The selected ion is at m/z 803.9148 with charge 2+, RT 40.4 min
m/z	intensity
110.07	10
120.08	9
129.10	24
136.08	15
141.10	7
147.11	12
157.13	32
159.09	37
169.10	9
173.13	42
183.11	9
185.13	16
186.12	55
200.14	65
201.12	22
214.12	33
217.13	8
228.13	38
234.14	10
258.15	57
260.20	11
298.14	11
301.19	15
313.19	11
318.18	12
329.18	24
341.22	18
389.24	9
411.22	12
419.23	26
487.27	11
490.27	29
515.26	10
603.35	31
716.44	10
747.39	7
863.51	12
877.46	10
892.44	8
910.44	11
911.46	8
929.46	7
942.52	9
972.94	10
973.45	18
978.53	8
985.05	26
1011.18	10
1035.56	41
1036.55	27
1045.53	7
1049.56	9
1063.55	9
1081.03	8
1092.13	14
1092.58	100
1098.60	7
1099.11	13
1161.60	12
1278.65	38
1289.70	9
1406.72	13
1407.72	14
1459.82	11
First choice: SLGAWGGDFILATGNK
How sure: 99%
PTMs: none
Formula: C73H111N19O22
Calculated monoisotopic mass: 1605.8151 Da
Mass error: -0.0 ppm
Bonds covered: 13 of 15
Protein's organism: Cellulophaga lytica
Order taken from the database: S1-L2, G14-N15
Explained peaks: imm. F 120.08; y1-H2O 129.10; y1 147.11; internal LA-CO 157.13; imm. W 159.09; a2 173.13; b2-H2O 183.11; internal LA 185.13; b2 201.12; b3 258.15; a4 301.19; y3 318.18; b4 329.18; y4 419.23; a5 487.27; y5 490.27; b5 515.26; y6 603.35; y7 716.44; y8 863.51; y9 978.53; y10 1035.56; y11 1092.58; y12 1278.65; y14 1406.72; y14 iso1 1407.72

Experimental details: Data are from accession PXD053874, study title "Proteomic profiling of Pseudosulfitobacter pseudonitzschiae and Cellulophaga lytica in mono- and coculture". The study covers Cellulophaga lytica and Pseudosulfitobacter pseudonitzschiae. Experimental condition: material: cells from agar colonies; medium: RMAR agar (1.2% agar). Proteolysis was carried out with trypsin. Fragmentation was carried out by HCD, with Orbitrap Exploris 480 as the instrument.